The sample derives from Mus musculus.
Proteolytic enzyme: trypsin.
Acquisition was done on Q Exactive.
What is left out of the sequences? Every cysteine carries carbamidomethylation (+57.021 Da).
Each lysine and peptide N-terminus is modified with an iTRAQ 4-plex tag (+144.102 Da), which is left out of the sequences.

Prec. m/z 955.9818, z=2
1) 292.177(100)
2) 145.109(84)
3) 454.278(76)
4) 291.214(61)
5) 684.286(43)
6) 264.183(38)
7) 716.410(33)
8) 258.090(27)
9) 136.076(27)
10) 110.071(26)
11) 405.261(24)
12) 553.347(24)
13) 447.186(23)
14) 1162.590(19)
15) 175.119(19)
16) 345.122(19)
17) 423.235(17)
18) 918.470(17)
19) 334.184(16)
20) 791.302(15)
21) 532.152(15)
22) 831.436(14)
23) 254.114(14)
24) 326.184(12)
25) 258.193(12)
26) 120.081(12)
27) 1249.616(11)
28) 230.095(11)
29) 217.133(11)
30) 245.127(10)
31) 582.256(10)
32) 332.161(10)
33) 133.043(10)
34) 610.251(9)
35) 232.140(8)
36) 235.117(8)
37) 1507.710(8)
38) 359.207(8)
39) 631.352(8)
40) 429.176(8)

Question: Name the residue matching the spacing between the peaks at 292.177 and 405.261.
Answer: Gap 113.084: leucine or isoleucine (L/I), residue mass 113.084.

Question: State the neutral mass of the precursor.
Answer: 1909.949 Da, where the mass equals 2 times (m/z − 1.00728).

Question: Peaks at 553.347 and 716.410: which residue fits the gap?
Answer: Observed difference: 163.063. Matching residue: tyrosine (Y). Residue mass: 163.063.

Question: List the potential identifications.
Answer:
- FIPCSPFSDYVYK	very high, 99%

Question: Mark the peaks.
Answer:
m/z 120.08: F immonium
m/z 133.04: C(cam) immonium
m/z 136.08: Y immonium
m/z 145.11: intact tag
m/z 217.13: internal-PF-CO
m/z 230.10: internal-PC-CO
m/z 245.13: internal-PF
m/z 258.09: internal-PC
m/z 264.18: a1
m/z 291.21: y1
m/z 292.18: b1
m/z 332.16: internal-SPF
m/z 345.12: internal-PCS
m/z 405.26: b2
m/z 447.19: internal-PFSD
m/z 454.28: y2
m/z 553.35: y3
m/z 610.25: internal-PFSDY
m/z 716.41: y4
m/z 831.44: y5
m/z 918.47: y6
m/z 1162.59: y8
m/z 1249.62: y9

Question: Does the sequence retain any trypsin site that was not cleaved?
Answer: Missed sites: 0.

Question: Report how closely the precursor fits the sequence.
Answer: We calculate m/z 955.9837, so the error is -2.0 ppm.

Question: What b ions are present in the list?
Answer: b1 and b2.